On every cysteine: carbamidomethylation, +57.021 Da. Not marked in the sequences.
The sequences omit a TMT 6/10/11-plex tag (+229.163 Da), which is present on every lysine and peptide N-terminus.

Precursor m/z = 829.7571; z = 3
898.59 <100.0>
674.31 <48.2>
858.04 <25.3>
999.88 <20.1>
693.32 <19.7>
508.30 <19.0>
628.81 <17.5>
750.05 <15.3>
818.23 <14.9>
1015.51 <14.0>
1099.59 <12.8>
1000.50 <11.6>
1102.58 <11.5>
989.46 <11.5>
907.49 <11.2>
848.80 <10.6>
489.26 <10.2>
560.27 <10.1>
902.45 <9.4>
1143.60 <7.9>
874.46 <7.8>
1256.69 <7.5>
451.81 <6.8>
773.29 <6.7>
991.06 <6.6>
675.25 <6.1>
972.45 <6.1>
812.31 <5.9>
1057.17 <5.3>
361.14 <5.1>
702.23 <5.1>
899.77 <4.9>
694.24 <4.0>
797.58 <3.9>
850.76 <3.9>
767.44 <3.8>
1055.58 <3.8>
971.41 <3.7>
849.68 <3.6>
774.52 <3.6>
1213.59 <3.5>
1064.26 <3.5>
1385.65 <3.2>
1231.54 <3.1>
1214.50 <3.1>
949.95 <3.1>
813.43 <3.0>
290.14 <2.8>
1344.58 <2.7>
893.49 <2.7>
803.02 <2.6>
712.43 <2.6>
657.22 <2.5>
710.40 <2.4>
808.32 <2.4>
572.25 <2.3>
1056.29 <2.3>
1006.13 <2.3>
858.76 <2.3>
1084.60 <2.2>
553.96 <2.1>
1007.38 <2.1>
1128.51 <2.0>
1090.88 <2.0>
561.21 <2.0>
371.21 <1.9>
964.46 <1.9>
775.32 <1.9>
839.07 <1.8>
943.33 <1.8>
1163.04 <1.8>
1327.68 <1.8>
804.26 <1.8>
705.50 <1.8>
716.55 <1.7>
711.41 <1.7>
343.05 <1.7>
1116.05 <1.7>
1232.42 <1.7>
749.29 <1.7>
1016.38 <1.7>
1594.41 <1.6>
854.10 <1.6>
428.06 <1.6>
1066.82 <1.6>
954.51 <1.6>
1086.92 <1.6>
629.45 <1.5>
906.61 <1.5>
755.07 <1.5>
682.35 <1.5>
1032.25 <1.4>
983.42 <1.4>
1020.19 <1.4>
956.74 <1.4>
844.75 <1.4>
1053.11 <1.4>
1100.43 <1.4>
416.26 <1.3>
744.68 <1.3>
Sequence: M(+15.99)DPLEAIQLELDTVNAQADR
ID confidence: 99%
Could also be: none close
Molecular formula: C102[13C]4H176N27[15N]O38S
Monoisotopic mass: 2486.2526 Da
Error: -1.2 ppm
Matched intensity: 74%
Organism: Homo sapiens
Measured neutral mass: 2486.249 Da
Stretches of unproven order: M1-P3, E5-A6, D19-R20
Annotated peaks:
- y2, 290.14
- y3, 361.14
- y4, 489.26
- b7^2, 508.30
- y5, 560.27
- y5 isotope, 561.21
- b9^2, 628.81
- y6, 674.31
- y6 isotope, 675.25
- b10^2, 693.32
- b4, 702.23
- b11^2, 750.05
- y7, 773.29
- b13-H2O^2, 848.80
- b13^2, 858.04
- y8, 874.46
- y16^2, 893.49
- b14-H2O^2, 898.59
- b6, 902.45
- b14^2, 907.49
- y17^2, 949.95
- y9-H2O, 971.41
- y9-NH3, 972.45
- y9, 989.46
- b16-H2O^2, 991.06
- b16^2, 999.88
- b7, 1015.51
- b7 isotope, 1016.38
- b17^2, 1064.26
- b18^2, 1099.59
- y10, 1102.58
- b8, 1143.60
- y11-H2O, 1213.59
- y11-H2O isotope, 1214.50
- y11, 1231.54
- y11 isotope, 1232.42
- b9, 1256.69
- y12, 1344.58
- b10, 1385.65

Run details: The sample is from Homo sapiens. Conditions of this sample: fraction: 17. Enzymatic digestion was performed using trypsin. The measurements used Orbitrap Fusion Lumos as the mass spectrometer and CID for fragmentation. Fragment masses are of low resolution, good to about 0.5 m/z.